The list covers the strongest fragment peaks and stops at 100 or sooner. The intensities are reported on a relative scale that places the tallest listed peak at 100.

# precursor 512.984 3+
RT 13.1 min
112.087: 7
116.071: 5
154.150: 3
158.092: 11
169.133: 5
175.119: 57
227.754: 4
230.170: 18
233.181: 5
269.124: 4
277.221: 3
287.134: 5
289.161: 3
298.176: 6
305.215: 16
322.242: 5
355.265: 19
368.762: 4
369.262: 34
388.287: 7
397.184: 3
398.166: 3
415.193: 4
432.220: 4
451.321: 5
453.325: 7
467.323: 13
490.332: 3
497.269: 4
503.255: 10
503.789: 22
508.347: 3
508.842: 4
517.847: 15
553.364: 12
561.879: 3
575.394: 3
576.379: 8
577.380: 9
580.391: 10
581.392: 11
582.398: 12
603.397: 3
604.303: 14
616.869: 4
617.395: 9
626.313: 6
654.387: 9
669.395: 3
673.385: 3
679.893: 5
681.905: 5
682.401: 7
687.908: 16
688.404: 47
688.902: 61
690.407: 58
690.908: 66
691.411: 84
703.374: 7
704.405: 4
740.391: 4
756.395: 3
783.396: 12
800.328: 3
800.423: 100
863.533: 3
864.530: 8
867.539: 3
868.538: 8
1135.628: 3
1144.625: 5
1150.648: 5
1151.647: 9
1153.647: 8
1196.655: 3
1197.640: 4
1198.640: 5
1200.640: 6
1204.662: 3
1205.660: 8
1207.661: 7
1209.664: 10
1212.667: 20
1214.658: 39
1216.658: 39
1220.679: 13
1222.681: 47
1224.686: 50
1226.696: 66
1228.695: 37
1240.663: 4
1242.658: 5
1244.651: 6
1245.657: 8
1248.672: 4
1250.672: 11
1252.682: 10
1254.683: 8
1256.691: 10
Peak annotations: y7 (800.423), y1 (175.119), b1 2+ (369.262), intact tag (305.215), b4 2+ (517.847), y5 (604.303), b3 2+ (467.323), b5 2+ (553.364), y7-NH3 (783.396), y1-NH3 (158.092), y4 (503.255), b6 2+ (617.395), b7 2+ isotope (682.401), y6 (703.374), immonium R-NH3 (112.087), int. PVTAQE (626.313), int. PVT (298.176), y2-NH3 (287.134), b7 2+ (681.905), b4-H2O 2+ (508.842), int. PVTAQ (497.269), y3 (432.220), y3-NH3 (415.193)
Possible sequences:
1. (+304.21)-K(+304.21)PVTAQER	confident
PTMs: a TMTpro tag on the N-terminus and a TMTpro tag on K1; Theoretical neutral mass: 1535.9281 Da; Intensity explained: 26%

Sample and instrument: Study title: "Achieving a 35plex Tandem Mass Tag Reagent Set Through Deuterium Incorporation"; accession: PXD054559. In terms of species, the sample is from Homo sapiens. Conditions of this sample: material: cells. The digesting enzyme was trypsin. Ion dissociation was performed by HCD.